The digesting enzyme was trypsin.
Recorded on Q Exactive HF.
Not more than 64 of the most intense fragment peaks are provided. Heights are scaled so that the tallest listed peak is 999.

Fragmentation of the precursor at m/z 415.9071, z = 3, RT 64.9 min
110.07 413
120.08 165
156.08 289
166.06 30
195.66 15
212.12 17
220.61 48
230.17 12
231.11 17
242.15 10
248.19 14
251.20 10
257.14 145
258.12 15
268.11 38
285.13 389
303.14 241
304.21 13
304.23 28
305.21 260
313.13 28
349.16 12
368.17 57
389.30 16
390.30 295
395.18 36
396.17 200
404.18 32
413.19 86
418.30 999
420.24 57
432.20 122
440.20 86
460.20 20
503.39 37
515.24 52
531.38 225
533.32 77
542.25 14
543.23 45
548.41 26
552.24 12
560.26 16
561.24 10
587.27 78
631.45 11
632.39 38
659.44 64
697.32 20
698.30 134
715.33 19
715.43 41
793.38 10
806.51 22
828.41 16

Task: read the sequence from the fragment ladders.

With m/z 415.9071 and charge 3+, the precursor has a neutral mass of 1244.699 Da.

y series, read from the C-terminus, beginning at water plus a proton (19.018):
y1 156.08: +137.06 = H
y2 303.14: +147.06 = F
y3 440.20: +137.06 = H
y4 587.27: +147.07 = F
y5 715.33: +128.06 = Q
y6 828.41: +113.08 = L/I
Interval from the last y ion to the full peptide (MH+): 417.30 = L/I with the terminal +304.21

Here is the b series, read from the N-terminus and starting from a proton (1.007):
b1 418.30: +417.29 = L/I with the terminal +304.21
b2 531.38: +113.08 = L/I
b3 659.44: +128.06 = Q
b4 806.51: +147.07 = F
From the last b ion to the whole peptide (MH+, less water): 421.19 = an unread stretch

The matching sequence is (+304.21)-LIQFHFH, which has a calculated mass of 1244.699 Da. The mass differences alone cannot distinguish L from I.

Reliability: 99%
Explained peaks: 156.08 -> y1, 303.14 -> y2, 440.20 -> y3, 220.61 -> y3^2, 587.27 -> y4, 715.33 -> y5, 828.41 -> y6, 418.30 -> b1, 531.38 -> b2, 659.44 -> b3, 806.51 -> b4, 285.13 -> y2-18, 698.30 -> y5-17, 390.30 -> a1, 503.39 -> a2, 631.45 -> a3, 242.15 -> internal-IQ, 413.19 -> internal-QFH, 432.20 -> internal-FHF, 560.26 -> internal-QFHF, 110.07 -> immonium H, 120.08 -> immonium F, 305.21 -> cleaved tag